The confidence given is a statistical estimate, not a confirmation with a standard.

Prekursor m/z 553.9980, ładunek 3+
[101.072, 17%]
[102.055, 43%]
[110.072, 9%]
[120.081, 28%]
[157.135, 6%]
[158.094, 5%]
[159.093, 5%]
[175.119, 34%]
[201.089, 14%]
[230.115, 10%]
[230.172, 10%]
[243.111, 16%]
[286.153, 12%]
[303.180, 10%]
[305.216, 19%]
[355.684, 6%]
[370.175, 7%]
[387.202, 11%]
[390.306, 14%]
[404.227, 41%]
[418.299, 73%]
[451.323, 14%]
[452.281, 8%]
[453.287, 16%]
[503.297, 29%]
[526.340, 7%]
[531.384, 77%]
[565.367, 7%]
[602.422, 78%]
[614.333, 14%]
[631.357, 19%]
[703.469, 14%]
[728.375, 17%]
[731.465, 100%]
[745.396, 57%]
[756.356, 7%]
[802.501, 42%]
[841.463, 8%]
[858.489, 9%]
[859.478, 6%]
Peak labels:
mz,ion
731.465,b4
602.422,b3
531.384,b2
418.299,b1
745.396,y6
102.055,Imm-E
802.501,b5
404.227,y3
175.119,y1
503.297,y4
305.216,cleaved tag
631.357,y5
728.375,y6-NH3
101.072,Imm-Q
243.111,int(NQ)
703.469,a4
201.089,int(AE)
614.333,y5-NH3
390.306,a1
286.153,y2-NH3
387.202,y3-NH3
230.115,int(TQ)
303.180,y2
858.489,y7
841.463,y7-NH3
158.094,y1-NH3
Interpretation: [TMTpro]-LLAEALNQVTQR
Estimated confidence: 0.99
Calculated mass: 1658.9640 Da
Precursor mass error: +4.9 ppm
Share of listed intensity explained: 85%
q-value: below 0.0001
Organism: Mus musculus
Measured neutral mass: 1658.972 Da

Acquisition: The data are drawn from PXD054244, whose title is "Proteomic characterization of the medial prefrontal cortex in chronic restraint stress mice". The sample under study is from Mus musculus. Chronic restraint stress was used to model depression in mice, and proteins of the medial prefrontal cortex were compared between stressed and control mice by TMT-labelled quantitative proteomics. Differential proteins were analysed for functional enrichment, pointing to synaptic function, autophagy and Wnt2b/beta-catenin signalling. Sample details: material: medial prefrontal cortex. Protease for the digest: trypsin. The data come from Orbitrap Fusion Lumos.